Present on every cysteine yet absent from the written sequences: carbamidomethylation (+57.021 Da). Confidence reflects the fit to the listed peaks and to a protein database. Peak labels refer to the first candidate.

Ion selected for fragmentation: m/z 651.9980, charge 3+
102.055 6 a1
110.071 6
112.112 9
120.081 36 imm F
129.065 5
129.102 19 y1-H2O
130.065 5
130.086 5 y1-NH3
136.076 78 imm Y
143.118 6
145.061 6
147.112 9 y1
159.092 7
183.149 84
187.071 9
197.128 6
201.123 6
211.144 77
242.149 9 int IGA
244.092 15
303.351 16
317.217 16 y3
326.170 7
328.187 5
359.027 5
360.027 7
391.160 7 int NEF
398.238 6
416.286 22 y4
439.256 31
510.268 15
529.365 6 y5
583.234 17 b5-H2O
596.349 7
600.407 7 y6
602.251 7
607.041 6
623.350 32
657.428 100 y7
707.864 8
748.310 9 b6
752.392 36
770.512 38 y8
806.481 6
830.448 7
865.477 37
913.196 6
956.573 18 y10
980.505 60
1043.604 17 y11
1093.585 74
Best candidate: EEVNEFYSGEIGAIVGLK - almost certain
Mods: none
Bonds covered: 10 of 17
Neutral mass: 1952.972 Da
Residues whose order the peaks leave open: E1-F6, G9-E10, G16-L17

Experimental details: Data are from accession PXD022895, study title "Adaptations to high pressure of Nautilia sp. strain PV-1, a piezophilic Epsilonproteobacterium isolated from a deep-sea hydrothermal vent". The origin of the sample is Nautilia sp. PV-1. Conditions of this sample: strain: PV-1; material: cells; genome: NZ_CP026530. Digestion: trypsin. Mass spectrometer: Q Exactive HF.